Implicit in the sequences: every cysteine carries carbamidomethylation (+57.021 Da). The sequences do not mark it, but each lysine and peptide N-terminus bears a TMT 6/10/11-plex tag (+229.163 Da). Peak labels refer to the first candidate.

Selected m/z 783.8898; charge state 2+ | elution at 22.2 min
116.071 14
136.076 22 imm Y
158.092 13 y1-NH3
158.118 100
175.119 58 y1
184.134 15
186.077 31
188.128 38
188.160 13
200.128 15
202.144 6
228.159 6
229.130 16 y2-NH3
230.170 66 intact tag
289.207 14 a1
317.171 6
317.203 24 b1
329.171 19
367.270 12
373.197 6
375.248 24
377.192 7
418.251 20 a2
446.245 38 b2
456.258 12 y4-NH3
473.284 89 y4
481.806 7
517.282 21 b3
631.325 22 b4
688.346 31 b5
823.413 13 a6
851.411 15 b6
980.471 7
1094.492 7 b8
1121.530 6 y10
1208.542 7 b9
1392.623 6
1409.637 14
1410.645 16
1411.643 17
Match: SEANGYQDNIAR [0.99]
Modifications: only the fixed ones
Elemental formula: C62[13C]4H104N19[15N]O24
Theoretical neutral mass: 1565.7637 Da
Intensity explained: 57%
Backbone bonds with an ion: 9 of 11
Protein's organism: Mus musculus
Precursor neutral mass: 1565.765 Da
Termini: one end was not made by the enzyme
Order not shown by the fragments: Q7-D8, I10-A11

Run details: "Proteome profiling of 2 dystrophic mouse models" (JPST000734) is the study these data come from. The origin of the sample is Mus musculus. The sample: strain: C57BL/6 background; material: tibialis anterior muscle; health: mixed: healthy and Duchenne muscular dystrophy models; time: 80 weeks of age; multiplexed genotypes: wild type, mdx, mdx52 (3 mice each); fraction: IEF fraction 32. Digestion of the proteins employed trypsin. Which instrument and fragmentation? Q Exactive and HCD.